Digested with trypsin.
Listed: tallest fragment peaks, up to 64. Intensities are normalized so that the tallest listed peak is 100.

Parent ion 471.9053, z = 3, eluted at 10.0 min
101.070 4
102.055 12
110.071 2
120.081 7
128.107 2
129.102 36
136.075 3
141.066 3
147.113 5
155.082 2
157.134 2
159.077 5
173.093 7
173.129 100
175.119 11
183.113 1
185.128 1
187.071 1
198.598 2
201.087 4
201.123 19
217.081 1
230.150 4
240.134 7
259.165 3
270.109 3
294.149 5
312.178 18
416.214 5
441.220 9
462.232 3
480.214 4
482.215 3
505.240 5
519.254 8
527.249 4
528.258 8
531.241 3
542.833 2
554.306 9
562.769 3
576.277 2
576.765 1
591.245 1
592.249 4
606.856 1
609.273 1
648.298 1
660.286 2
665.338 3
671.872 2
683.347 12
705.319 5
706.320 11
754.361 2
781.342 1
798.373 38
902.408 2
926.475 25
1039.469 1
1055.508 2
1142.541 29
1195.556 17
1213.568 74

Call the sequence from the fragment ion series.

The precursor ion (m/z 471.9053, charge 3+) has a neutral mass of 1412.694 Da.

Stepping through the y ions from the C-terminus, beginning from water plus a proton (19.018):
y1 175.119: +156.101 = R
y2 312.178: +137.059 = H
y3 441.220: +129.042 = E
y4 554.306: +113.086 = L/I
y5 683.347: +129.041 = E
y6 798.373: +115.026 = D
y7 926.475: +128.102 = K
y8 1055.508: +129.033 = E
y9 1142.541: +87.033 = S
From: last y ion; to: whole peptide (MH+); difference: 271.16 = a stretch that the mass alone does not identify

Sequence with mass gaps: (271.16 Da)SEKDELEHR. I and L are not distinguished.

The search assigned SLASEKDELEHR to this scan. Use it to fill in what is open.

SLA weighs 271.153, for the gap of 271.16.
The peptide's calculated mass is 1412.690 Da.

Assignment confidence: near certain, 99%
Peaks accounted for: 173.129 -> a2 | 798.373 -> y6 | 1142.541 -> y9 | 926.475 -> y7 | 201.123 -> b2 | 312.178 -> y2 | 683.347 -> y5 | 102.055 -> immonium E | 175.119 -> y1 | 441.220 -> y3 | 554.306 -> y4 | 519.254 -> y8-H2O++ | 528.258 -> y8++ | 159.077 -> int AS | 416.214 -> int ASEK | 141.066 -> int AS-H2O | 665.338 -> y5-H2O | 562.769 -> y9-H2O++ | 110.071 -> immonium H | 157.134 -> int LA-CO | 1055.508 -> y8 | 217.081 -> int SE | 185.128 -> int LA | 183.113 -> b2-H2O | 781.342 -> y6-NH3
Another precursor seems to contribute: KFNDAEVQADM[Oxidation]K (3+), giving 147.113 -> y1 | 294.149 -> y2 | 480.214 -> y4 | 505.240 -> b4 | 576.277 -> b5 | 705.319 -> b6